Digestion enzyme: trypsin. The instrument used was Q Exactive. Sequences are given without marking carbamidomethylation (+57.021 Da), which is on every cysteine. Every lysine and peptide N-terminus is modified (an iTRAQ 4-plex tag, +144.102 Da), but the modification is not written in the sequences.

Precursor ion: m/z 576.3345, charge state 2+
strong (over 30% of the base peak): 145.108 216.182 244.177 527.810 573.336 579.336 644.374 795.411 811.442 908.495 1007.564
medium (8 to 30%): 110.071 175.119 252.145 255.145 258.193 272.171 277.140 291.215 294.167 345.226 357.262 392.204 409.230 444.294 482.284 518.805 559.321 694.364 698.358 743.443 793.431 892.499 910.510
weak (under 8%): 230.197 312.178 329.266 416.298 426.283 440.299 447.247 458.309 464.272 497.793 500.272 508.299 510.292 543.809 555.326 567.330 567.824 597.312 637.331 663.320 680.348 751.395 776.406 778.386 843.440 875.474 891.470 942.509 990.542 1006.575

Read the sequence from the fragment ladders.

The uncharged mass of the precursor at m/z 576.3345 (2+) is 1150.654 Da.

y series, C-terminal end first, starting from the mass of water plus a proton (19.018):
y2 272.171: +253.153 = perhaps P + R (order unknown)
y3 409.230: +137.059 = H
y4 508.299: +99.069 = V
y5 579.336: +71.037 = A
y6 694.364: +115.028 = D
y7 795.411: +101.047 = T
y8 908.495: +113.084 = L/I
Interval from the last y ion to the full peptide (MH+): 243.17 = V with the terminal +144.10

b series, read from the N-terminus, starting from a proton (1.007):
b1 244.177: +243.170 = V with the terminal +144.10
b2 357.262: +113.085 = L/I
b3 458.309: +101.047 = T
b4 573.336: +115.027 = D
b5 644.374: +71.038 = A
b6 743.443: +99.069 = V
The gap from the last b ion to the whole peptide (MH+, less water) is 390.21, which corresponds to an unassigned stretch

Partial sequence: VLTDAVH<253.153>. L = Leu or Ile.

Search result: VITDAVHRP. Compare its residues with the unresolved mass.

253.153: RP, 253.154 by calculation
Calculated mass 1150.658 Da; observed 1150.654 Da.

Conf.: very high
Matched peaks: 110.07 -> imm. H; 145.11 -> cleaved tag; 216.18 -> a1+; 244.18 -> b1+; 255.15 -> y2-NH3+; 272.17 -> y2+; 294.17 -> internal HR; 329.27 -> a2+; 357.26 -> b2+; 392.20 -> y3-NH3+; 409.23 -> y3+; 440.30 -> b3-H2O+; 458.31 -> b3+; 464.27 -> internal AVHR; 508.30 -> y4+; 510.29 -> b8-NH3++; 518.81 -> b8++; 555.33 -> b4-H2O+; 567.33 -> p-H2O++; 567.82 -> p-NH3++; 573.34 -> b4+; 579.34 -> y5+; 644.37 -> b5+; 694.36 -> y6+; 743.44 -> b6+; 778.39 -> y7-NH3+; 795.41 -> y7+; 891.47 -> y8-NH3+; 908.50 -> y8+